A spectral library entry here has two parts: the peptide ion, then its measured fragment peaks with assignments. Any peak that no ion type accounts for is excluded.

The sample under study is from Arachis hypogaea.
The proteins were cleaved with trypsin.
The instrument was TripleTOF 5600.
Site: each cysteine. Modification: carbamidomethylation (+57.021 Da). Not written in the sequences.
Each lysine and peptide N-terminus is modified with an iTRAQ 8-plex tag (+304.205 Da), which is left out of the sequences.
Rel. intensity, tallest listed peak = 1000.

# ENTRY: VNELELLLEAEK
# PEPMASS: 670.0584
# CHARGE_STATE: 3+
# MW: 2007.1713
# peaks
215.14 (84) "int. EL-CO"
227.18 (44) "int. LL"
243.13 (143) "int. EL"
404.28 (277) "b(1)"
451.31 (257) "y(1)"
518.33 (148) "b(2)"
562.34 (58) "y(2)-H2O"
580.37 (176) "y(2)"
619.37 (104) "a(3)"
647.37 (345) "b(3)"
651.40 (300) "y(3)"
760.46 (212) "b(4)"
762.43 (48) "y(4)-H2O"
780.45 (185) "y(4)"
861.50 (61) "a(5)"
889.50 (1000) "b(5)"
893.53 (74) "y(5)"
974.58 (54) "a(6)"
1002.58 (423) "b(6)"
1115.66 (92) "b(7)"
Assignment confidence: 99%